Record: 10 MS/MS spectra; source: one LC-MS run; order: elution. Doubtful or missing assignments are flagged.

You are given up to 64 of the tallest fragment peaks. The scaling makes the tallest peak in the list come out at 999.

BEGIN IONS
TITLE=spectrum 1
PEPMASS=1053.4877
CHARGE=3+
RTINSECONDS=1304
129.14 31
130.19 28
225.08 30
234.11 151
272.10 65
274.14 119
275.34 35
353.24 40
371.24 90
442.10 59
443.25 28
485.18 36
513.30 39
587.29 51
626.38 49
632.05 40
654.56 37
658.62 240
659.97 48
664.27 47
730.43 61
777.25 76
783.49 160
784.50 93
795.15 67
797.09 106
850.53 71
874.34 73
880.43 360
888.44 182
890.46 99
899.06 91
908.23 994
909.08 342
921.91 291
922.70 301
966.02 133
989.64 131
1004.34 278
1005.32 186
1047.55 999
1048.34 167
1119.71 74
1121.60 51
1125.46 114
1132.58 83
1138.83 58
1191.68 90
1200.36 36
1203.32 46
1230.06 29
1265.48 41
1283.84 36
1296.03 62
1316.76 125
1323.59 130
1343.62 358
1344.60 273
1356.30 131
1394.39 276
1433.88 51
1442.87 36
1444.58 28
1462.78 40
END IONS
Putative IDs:
* LYQDTRGSYGSDPEEEEYRQQLAAHSK isolated at M+1 | 55%
* LYQDTRGSYGSDPEEEEYRQ(deam)QLAAHSK | 10%
* LYQDTRGSYGSDPEEEEYRQQ(deam)LAAHSK | 10%
Marked peaks under the best match: 234.11 [y2]; 371.24 [y3]; 513.30 [y5]; 626.38 [y6]; 730.43 [y12++]; 795.15 [y13++]; 908.23 [y15++]; 880.43 [y23+++]; 1343.62 [b12]; 1138.83 [b19++]; 1394.39 [b24++]; 1462.78 [b25++]; 129.14 [y1-H2O]; 353.24 [y3-H2O]; 1442.87 [y12-NH3]; 899.06 [y15-H2O++]; 1047.55 [p-H2O+++]; 1344.60 [b12 isotope]

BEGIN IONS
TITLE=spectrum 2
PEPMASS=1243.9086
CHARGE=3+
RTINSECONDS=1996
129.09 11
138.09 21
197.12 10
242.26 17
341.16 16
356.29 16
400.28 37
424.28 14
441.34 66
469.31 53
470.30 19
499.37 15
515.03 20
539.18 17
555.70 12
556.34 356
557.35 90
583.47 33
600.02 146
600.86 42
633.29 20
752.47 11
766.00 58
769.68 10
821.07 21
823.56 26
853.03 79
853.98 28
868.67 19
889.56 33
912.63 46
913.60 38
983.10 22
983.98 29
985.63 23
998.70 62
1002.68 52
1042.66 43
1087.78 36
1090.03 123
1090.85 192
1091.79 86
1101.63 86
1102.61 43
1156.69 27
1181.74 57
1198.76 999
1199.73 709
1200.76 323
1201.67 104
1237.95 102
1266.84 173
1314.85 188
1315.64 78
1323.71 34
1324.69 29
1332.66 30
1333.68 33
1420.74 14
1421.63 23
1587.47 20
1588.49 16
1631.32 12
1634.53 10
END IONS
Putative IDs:
* KVQIPVSHPDPEPVSDNEDDSYDEEVHDPRAGR isolated at M+1 | 90%
Explained intensity: 64% | Bonds covered: 10 of 32 | Organism: Mus musculus | Order not fixed by the main ion series: K1-Q3, P5-S7, H8-D10, E12-D16, N17-D19, S21-D23, E24-D28, P29-R33
Marked peaks: 556.34 [y5]; 583.47 [y10++]; 766.00 [y13++]; 823.56 [y14++]; 1002.68 [y17++]; 1314.85 [y23++]; 1087.78 [y29+++]; 356.29 [b3]; 469.31 [b4]; 752.47 [b7]; 1101.63 [b10]; 1198.76 [b11]; 600.02 [b11++]; 1042.66 [b19++]; 1587.47 [b28++]; 1181.74 [b11-NH3]; 1090.85 [b29+++ or b20-H2O++]; 1237.95 [p-H2O+++]; 470.30 [b4 isotope]; 557.35 [y5 isotope]; 1102.61 [b10 isotope]; 1199.73 [b11 isotope]

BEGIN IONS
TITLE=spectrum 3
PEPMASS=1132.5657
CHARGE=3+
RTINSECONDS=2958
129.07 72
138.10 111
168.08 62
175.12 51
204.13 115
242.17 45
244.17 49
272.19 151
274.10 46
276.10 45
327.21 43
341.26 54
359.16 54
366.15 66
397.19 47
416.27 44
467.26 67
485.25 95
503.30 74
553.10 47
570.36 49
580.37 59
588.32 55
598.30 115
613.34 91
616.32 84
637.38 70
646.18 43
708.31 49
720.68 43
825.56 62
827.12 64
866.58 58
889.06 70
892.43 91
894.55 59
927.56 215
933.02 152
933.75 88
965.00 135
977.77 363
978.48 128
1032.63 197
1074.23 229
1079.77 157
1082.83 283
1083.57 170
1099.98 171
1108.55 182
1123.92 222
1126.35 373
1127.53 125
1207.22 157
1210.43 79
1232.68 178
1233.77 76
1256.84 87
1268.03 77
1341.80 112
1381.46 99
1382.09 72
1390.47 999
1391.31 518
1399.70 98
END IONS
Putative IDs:
* ASLGSSLPGLVNQTDKEKGISSDSESVASCNSVK isolated at M+1 | 90%
Explained intensity: 52% | Bonds covered: 14 of 33 | Organism: Mus musculus | Order not fixed by the main ion series: S2-L3, G4-S5, G9-L10, N12-D15, K16-I20, S21-E25, S26-V27, S29-V33
Marked peaks: 637.38 [y6]; 708.31 [y7]; 894.55 [y9]; 1399.70 [y14]; 977.77 [y19++]; 1207.22 [y23++]; 1256.84 [y24++]; 1341.80 [y26++]; 1390.47 [y27++]; 927.56 [y27+++]; 965.00 [y28+++]; 1108.55 [y33+++]; 272.19 [b3]; 416.27 [b5]; 503.30 [b6]; 616.32 [b7]; 1083.57 [b33+++]; 129.07 [y1-H2O]; 485.25 [b6-H2O]; 598.30 [b7-H2O]; 933.02 [b19-H2O++]; 244.17 [a3]; 588.32 [a7]; 1079.77 [y32+++ or b12-NH3]; 1381.46 [y27-H2O++ or y14-H2O]; 1126.35 [p-H2O+++]

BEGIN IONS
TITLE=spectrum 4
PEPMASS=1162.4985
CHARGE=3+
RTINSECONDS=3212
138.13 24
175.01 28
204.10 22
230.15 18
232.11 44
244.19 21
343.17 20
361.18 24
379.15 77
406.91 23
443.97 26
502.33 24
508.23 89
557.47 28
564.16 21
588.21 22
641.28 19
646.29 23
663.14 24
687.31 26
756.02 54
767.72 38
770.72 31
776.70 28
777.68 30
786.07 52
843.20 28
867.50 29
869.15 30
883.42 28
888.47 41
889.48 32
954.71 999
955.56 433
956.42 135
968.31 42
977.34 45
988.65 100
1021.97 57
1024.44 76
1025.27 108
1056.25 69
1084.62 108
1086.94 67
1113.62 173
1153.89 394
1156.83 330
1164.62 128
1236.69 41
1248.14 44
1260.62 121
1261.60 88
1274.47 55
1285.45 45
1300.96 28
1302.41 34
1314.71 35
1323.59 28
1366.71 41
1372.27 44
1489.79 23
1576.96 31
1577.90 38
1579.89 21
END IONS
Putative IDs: unidentified

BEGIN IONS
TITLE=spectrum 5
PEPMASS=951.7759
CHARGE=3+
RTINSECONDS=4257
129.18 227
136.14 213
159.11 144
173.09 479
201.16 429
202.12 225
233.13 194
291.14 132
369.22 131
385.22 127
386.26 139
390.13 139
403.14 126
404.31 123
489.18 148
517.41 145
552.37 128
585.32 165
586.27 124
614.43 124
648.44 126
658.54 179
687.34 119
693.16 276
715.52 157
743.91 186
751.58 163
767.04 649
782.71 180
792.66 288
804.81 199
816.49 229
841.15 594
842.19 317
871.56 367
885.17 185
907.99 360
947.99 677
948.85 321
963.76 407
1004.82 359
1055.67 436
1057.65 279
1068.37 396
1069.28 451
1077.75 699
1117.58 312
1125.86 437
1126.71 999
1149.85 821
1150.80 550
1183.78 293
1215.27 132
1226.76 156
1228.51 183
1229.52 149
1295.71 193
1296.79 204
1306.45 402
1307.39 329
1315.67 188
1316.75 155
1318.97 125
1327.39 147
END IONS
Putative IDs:
* SLSNSNPDISGTPTS(ph)PDDEVRSIIGSK | 90%
* SLSNSNPDISGTPT(ph)SPDDEVRSIIGSK | 5%
Explained intensity: 31% | Bonds covered: 11 of 26 | Organism: Mus musculus | Order not fixed by the main ion series: S1-L2, S3-N4, N6-P7, D8-I9, S10-T12, T14-S15, P16-D17, D18-S22, G25-K27
Marked peaks under the best match: 291.14 [y3]; 517.41 [y5]; 552.37 [y10++]; 1315.67 [y12]; 658.54 [y12++]; 792.66 [y14++]; 841.15 [y15++]; 963.76 [y18++]; 1077.75 [y20++]; 1226.76 [y23++]; 1327.39 [y25++]; 201.16 [b2]; 489.18 [b5]; 129.18 [y1-H2O]; 386.26 [y4-H2O]; 693.16 [y13-H3PO4++]; 385.22 [b4-NH3]; 585.32 [b6-H2O]; 173.09 [a2]; 1125.86 [b21++ or y21++]; 1316.75 [y12 isotope]

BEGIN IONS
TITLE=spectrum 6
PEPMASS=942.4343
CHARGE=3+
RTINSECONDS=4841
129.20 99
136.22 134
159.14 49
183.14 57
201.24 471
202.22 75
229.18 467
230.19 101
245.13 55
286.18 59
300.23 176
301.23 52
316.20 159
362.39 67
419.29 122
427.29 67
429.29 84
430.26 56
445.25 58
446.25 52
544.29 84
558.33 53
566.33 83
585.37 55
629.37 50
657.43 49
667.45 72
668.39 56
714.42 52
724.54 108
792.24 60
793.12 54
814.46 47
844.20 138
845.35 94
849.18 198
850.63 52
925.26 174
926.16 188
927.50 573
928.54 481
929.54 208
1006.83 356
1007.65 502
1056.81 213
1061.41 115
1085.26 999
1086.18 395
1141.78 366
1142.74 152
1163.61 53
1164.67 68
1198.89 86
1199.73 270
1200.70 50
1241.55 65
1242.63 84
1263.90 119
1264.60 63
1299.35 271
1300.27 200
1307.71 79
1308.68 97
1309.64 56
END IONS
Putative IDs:
* VEAEDLGVYYCFQ(deam)GSHVPYTFGGGTK | 85%
Explained intensity: 55% | Bonds covered: 17 of 25 | Order not fixed by the main ion series: V1-E2, F12-Q13, G14-S15, H16-V17, P18-Y19, G23-K26
Marked peaks: 362.39 [y4]; 419.29 [y5]; 566.33 [y6]; 667.45 [y7]; 927.50 [y9]; 1163.61 [y11]; 1307.71 [y13]; 844.20 [y16++]; 925.26 [y17++]; 1006.83 [y18++]; 1056.81 [y19++]; 1085.26 [y20++]; 1141.78 [y21++]; 1198.89 [y22++]; 1263.90 [y23++]; 1299.35 [y24++]; 229.18 [b2]; 300.23 [b3]; 429.29 [b4]; 544.29 [b5]; 657.43 [b6]; 714.42 [b7]; 1242.63 [b11]; 129.20 [y1-H2O]; 201.24 [a2]; 629.37 [a6]; 136.22 [Imm-Y]

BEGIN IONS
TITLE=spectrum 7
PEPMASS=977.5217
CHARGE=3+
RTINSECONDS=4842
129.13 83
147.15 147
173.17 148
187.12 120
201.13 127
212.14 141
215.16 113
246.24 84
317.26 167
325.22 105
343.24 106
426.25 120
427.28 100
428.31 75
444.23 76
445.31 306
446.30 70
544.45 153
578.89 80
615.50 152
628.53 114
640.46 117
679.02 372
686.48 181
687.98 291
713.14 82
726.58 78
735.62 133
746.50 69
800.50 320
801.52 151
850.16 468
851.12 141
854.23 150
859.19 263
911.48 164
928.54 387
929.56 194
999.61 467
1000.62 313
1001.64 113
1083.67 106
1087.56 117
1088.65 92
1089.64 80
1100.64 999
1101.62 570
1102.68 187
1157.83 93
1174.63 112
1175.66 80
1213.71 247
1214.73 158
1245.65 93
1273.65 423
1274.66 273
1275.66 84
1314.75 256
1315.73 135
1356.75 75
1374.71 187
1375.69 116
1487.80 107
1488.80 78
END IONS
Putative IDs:
* SLEDALNRTSSVTLQTITAQNAAVQAVK isolated at M+1 | 65%
* SLEDALNRTSSVTLQ(deam)TITAQNAAVQAVK | 10%
* SLEDALNRTSSVTLQTITAQN(deam)AAVQAVK | 5%
* SLEDALNRTSSVTLQTITAQ(deam)NAAVQAVK | 5%
Organism: Mus musculus
Marked peaks under the best match: 147.15 [y1]; 246.24 [y2]; 317.26 [y3]; 445.31 [y4]; 615.50 [y6]; 686.48 [y7]; 800.50 [y8]; 928.54 [y9]; 999.61 [y10]; 1100.64 [y11]; 1213.71 [y12]; 1314.75 [y13]; 201.13 [b2]; 1087.56 [b10]; 1174.63 [b11]; 1273.65 [b12]; 1374.71 [b13]; 687.98 [b13++]; 1487.80 [b14]; 859.19 [b16++]; 129.13 [y1-H2O]; 911.48 [y9-NH3]; 1083.67 [y11-NH3]; 713.14 [y14-H2O++]; 735.62 [b14-H2O++]; 850.16 [b16-H2O++]; 173.17 [a2]; 1245.65 [a12]; 544.45 [y5 or b10++]; 446.30 [y4 isotope]; 801.52 [y8 isotope]; 929.56 [y9 isotope]; 1088.65 [b10 isotope]; 1101.62 [y11 isotope]; 1175.66 [b11 isotope]; 1214.73 [y12 isotope]; 1274.66 [b12 isotope]; 1315.73 [y13 isotope]; 1375.69 [b13 isotope]; 1488.80 [b14 isotope]

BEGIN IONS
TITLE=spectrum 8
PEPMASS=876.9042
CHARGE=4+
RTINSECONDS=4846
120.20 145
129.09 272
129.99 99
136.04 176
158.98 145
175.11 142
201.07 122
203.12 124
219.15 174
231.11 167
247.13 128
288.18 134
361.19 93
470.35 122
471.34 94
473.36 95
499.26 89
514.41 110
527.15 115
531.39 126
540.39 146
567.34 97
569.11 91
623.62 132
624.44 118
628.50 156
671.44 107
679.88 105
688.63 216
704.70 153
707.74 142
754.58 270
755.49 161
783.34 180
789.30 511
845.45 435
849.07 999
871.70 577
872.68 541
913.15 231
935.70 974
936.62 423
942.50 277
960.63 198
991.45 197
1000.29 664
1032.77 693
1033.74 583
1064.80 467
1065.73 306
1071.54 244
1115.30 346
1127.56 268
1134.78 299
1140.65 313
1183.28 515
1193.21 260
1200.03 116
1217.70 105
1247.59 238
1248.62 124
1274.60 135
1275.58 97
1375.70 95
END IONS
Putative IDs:
* SDLPRGWEEGFTEEGASFFIDHNQQTTTFR isolated at M+2 | 35%
* SDLPRGWEEGFTEEGASFFIDHN(deam)QQTTTFR isolated at M+1 | 30%
* SDLPRGWEEGFTEEGASFFIDHNQQ(deam)TTTFR isolated at M+1 | 15%
* SDLPRGWEEGFTEEGASFFIDHNQ(deam)QTTTFR isolated at M+1 | 10%
Organism: Mus musculus
Marked peaks under the best match: 175.11 [y1]; 1247.59 [y10]; 754.58 [y12++]; 935.70 [y16++]; 1000.29 [y17++]; 1064.80 [y18++]; 1115.30 [y19++]; 203.12 [b2]; 569.11 [b5]; 1127.56 [b10]; 1274.60 [b11]; 688.63 [b12++]; 288.18 [a3]; 1375.70 [b12 or b24++]; 120.20 [Imm-F]; 158.98 [Imm-W]; 1248.62 [y10 isotope]; 1275.58 [b11 isotope]

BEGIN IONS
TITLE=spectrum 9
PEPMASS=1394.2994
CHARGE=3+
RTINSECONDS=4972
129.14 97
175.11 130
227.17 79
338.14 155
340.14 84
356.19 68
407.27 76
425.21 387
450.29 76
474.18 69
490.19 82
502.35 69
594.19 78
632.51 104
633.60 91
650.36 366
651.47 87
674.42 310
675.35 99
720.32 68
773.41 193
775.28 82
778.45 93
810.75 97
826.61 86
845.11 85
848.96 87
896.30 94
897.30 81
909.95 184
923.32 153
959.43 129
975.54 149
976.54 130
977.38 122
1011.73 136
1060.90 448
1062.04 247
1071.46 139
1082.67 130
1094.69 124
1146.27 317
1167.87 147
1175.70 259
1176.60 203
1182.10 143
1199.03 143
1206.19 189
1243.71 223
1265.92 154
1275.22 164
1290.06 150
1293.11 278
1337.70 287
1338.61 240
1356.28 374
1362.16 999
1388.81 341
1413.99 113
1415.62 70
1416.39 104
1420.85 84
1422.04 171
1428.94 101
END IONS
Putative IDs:
* LSHSPQPPNLGDPVEHLSETSGDS(ph)LEAMSEGEVPSPFAR | 30%
* LSHSPQPPNLGDPVEHLSETS(ph)GDSLEAMSEGEVPSPFAR | 15%
* LSHSPQPPNLGDPVEHLSETSGDSLEAMS(ph)EGEVPSPFAR | 15%
* LSHSPQPPNLGDPVEHLS(ph)ETSGDSLEAMSEGEVPSPFAR | 10%
Marked peaks under the best match: 175.11 [y1]; 490.19 [y4]; 674.42 [y6]; 773.41 [y7]; 1175.70 [y11]; 810.75 [y15++]; 1182.10 [y22++]; 338.14 [b3]; 425.21 [b4]; 650.36 [b6]; 1243.71 [b12]; 720.32 [b14++]; 909.95 [b17++]; 407.27 [b4-H2O]; 959.43 [y9 or b27+++]; 1071.46 [b10 or y10-NH3]; 651.47 [b6 isotope]; 675.35 [y6 isotope]; 1176.60 [y11 isotope]

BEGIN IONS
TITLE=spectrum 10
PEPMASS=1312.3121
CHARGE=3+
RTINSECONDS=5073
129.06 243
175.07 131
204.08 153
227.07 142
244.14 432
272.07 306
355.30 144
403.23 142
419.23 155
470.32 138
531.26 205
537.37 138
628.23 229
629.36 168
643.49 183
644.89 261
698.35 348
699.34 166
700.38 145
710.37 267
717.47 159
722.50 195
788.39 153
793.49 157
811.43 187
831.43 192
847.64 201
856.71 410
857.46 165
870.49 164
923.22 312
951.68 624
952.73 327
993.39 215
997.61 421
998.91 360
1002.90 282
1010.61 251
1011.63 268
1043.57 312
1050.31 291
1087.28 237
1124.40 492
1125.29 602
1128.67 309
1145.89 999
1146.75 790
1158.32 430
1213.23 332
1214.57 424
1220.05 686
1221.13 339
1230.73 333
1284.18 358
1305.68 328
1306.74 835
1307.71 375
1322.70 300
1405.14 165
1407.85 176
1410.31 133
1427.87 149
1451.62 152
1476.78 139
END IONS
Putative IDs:
* LKDINKVAEDLESEGLM(ox)AEEVQAVQQQEVYGAMPR isolated at M+1 | 85%
Explained intensity: 22% | Bonds covered: 12 of 34 | Organism: Mus musculus | Order not fixed by the main ion series: L1-I4, N5-V7, A8-E9, L11-M17, A18-Q22, A23-V24, Q27-Y30, G31-A32
Marked peaks: 175.07 [y1]; 272.07 [y2]; 403.23 [y3]; 531.26 [y5]; 1050.31 [y9]; 1306.74 [y11]; 1476.78 [y13]; 1405.14 [y25++]; 470.32 [b4]; 811.43 [b7]; 1011.63 [b9]; 951.68 [b17++]; 1427.87 [a13]; 793.49 [y7 or b7-H2O]; 1307.71 [y11 isotope]

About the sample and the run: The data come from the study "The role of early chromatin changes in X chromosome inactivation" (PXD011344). Sample from Mus musculus. The sample: strain: TX1072 female embryonic stem cell line or derived clone; material: embryonic stem cell nuclear extract; extract: anti-FLAG immunoprecipitation, on-bead digest. The enzyme used for digestion was trypsin. Spectra were acquired by HCD fragmentation; the instrument was Orbitrap Fusion. Expect fragment mass errors of up to 0.5 m/z.